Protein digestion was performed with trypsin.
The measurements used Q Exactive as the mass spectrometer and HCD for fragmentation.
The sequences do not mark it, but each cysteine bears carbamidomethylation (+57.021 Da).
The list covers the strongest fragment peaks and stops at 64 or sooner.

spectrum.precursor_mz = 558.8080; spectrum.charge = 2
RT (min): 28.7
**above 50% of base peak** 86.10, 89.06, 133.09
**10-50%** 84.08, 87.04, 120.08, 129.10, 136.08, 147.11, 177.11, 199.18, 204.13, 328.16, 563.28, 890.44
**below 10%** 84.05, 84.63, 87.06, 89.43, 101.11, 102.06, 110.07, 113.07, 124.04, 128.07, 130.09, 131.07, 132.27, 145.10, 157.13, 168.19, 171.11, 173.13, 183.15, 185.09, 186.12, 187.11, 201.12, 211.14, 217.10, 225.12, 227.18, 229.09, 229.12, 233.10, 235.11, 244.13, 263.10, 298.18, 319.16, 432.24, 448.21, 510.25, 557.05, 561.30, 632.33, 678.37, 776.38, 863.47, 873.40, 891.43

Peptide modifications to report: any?
None to report.

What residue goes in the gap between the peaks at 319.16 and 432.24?
The separation is 113.08, consistent with leucine or isoleucine (L/I) at residue mass 113.08.

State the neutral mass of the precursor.
Applying (m/z − 1.00728) × 2 yields 1115.601 Da.

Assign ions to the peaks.
147.11: y(1) +K
204.13: y(2) +G
319.16: y(3) +D
432.24: y(4) +L
563.28: y(5) +M
890.44: y(8) +NNV
227.18: b(2) +LI
129.10: y(1)-H2O
130.09: y(1)-NH3
186.12: y(2)-H2O
187.11: y(2)-NH3
199.18: a(2)
328.16: NNV internal
84.08: imm K-NH3
86.10: imm L/I
87.06: imm N
101.11: imm K

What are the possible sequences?
1. LINNVMLDGK	secure, 99%

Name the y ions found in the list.
y1, y2, y3, y4, y5 and y8.

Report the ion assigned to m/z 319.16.
The peak at m/z 319.16 comes from y(3), that is, the last 3 residues (DGK), charge 1+.